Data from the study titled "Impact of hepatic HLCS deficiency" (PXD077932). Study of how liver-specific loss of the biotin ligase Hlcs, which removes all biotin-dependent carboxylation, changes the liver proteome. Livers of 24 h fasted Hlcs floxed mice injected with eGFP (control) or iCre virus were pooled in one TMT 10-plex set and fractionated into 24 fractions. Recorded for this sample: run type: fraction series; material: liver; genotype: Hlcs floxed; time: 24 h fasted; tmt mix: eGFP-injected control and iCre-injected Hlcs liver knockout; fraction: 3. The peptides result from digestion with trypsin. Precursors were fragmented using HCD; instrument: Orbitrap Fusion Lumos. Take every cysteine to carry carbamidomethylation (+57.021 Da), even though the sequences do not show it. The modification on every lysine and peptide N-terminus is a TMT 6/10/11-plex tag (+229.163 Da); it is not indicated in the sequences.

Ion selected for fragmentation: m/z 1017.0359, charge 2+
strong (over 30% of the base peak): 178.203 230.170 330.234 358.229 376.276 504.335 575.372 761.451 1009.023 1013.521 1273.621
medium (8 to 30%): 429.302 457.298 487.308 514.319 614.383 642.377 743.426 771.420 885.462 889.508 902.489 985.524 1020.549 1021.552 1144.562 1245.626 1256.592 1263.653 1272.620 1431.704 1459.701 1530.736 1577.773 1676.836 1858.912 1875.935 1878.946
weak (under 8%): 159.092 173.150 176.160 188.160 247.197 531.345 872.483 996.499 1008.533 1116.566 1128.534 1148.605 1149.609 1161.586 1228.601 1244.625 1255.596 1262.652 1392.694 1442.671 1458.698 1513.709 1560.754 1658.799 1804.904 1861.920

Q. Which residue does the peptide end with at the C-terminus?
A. Lysine (K)

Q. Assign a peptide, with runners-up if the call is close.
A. QVGQENQMQWAQK, near certain

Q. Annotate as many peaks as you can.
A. Imm-W = 159.092, intact tag = 230.170, a(1) = 330.234, b(1) = 358.229, y(1) = 376.276, a(2) = 429.302, b(2) = 457.298, y(2)-NH3 = 487.308, y(2) = 504.335, b(3) = 514.319, y(3) = 575.372, a(4) = 614.383, b(4) = 642.377, a(5) = 743.426, y(4) = 761.451, b(5) = 771.420, y(5)-NH3 = 872.483, b(6) = 885.462, y(5) = 889.508, a(7) = 985.524, b(7)-NH3 = 996.499, b(7) = 1013.521, y(6) = 1020.549, a(8) = 1116.566, b(8) = 1144.562, y(7) = 1148.605, y(7) iso1 = 1149.609, a(9) = 1244.625, y(8)-NH3 = 1245.626, b(9)-NH3 = 1255.596, y(8) = 1262.652, b(9) = 1272.620, b(10) = 1458.698

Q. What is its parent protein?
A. Maleylacetoacetate isomerase (Gstz1, Q9WVL0), residues 121 to 133.

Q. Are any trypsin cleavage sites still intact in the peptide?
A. It has none.

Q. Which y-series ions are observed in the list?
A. y1, y2, y3, y4, y5, y6, y7 and y8.